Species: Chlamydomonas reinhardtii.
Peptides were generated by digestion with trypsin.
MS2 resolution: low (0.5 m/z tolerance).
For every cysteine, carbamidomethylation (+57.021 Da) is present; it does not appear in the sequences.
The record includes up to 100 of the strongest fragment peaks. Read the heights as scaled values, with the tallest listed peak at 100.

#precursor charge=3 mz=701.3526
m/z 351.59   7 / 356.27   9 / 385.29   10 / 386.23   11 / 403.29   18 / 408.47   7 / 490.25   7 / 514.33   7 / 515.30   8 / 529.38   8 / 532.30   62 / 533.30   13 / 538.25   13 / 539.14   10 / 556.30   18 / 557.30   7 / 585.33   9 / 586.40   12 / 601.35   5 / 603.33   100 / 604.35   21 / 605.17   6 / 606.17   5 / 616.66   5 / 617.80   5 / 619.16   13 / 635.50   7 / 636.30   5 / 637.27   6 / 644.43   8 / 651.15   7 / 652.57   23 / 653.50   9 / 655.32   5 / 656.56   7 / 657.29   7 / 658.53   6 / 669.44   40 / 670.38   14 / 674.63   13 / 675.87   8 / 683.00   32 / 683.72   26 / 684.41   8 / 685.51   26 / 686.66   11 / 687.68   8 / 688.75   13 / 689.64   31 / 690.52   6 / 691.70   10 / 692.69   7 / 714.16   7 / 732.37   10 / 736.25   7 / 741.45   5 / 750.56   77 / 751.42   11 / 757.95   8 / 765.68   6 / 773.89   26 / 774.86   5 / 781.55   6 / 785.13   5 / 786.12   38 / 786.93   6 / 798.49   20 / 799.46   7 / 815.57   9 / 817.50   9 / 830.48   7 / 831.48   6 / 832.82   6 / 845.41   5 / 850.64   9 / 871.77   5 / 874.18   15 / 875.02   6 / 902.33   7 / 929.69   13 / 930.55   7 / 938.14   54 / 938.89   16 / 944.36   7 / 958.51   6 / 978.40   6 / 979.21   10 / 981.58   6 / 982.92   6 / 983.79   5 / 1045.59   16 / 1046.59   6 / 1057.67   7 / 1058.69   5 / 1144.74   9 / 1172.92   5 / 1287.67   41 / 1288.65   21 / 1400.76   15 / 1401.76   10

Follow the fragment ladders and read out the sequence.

Precursor m/z 701.3526, charge 3+, neutral mass 2101.036 Da.

y-ion series, C-terminus onward, starting at 19.018 (water plus a proton):
y? 403.29: +384.27 = a gap, not read here
y? 532.30: +129.01 = E
y? 603.33: +71.03 = A
y? 815.57: +212.24 = a gap (could be D + P, or L/I + V, in either order)
y? 1045.59: +230.02 = a gap (could be D + D, or E + T, or M + V, in either order)
y? 1144.74: +99.15 = V
From the last y ion to the intact peptide (MH+): 957.30 = a gap, not read here

b series from the N-terminal end, starting value H+ (1.007):
b? 356.27: +355.26 = a gap, not read here
b? 556.30: +200.03 = a gap (could be A + E, or L/I + S, or T + V, in either order)
b? 669.44: +113.14 = L/I
b? 798.49: +129.05 = E
b? 958.51: +160.02 = C(+57.02)
b? 1057.67: +99.16 = V
b? 1287.67: +230.00 = a gap (could be D + D, or E + T, or M + V, in either order)
b? 1400.76: +113.09 = L/I

Across the two ladders, b 1400.76 to the complement of y 603.33: 98.96 = V

From these steps alone: {355.26}{200.03}LECV{230.00}LVAE{384.27}. Leu and Ile weigh the same, so both are written L.

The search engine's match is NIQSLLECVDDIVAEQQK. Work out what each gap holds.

NIQ accounts for the 355.26 gap (calc. 355.186).
SL accounts for the 200.03 gap (calc. 200.116).
DD accounts for the 230.00 gap (calc. 230.054).
QQK accounts for the 384.27 gap (calc. 384.212).
Total: 2101.036 Da calculated, 2101.036 Da from the precursor.

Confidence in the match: 99%
Ions assigned: b3 = 356.27; y3-H2O = 385.29; y3-NH3 = 386.23; y3 = 403.29; y4-NH3 = 515.30; b9^2+ = 529.38; y4 = 532.30; y4 isotope = 533.30; b5-H2O = 538.25; b5 = 556.30; b5 isotope = 557.30; y5-H2O = 585.33; y5 = 603.33; y5 isotope = 604.35; b6 = 669.44; b6 isotope = 670.38; y6-H2O = 684.41; b13-H2O^2+ = 741.45; b13^2+ = 750.56; y13^2+ = 773.89; b7-NH3 = 781.55; b14^2+ = 786.12; b7 = 798.49; b7 isotope = 799.46; y7 = 815.57; y14^2+ = 830.48; b15^2+ = 850.64; y15^2+ = 874.18; y16^2+ = 938.14; b8 = 958.51; y9 = 1045.59; y9 isotope = 1046.59; b9 = 1057.67; b9 isotope = 1058.69; y10 = 1144.74; b11 = 1287.67; b11 isotope = 1288.65; b12 = 1400.76; b12 isotope = 1401.76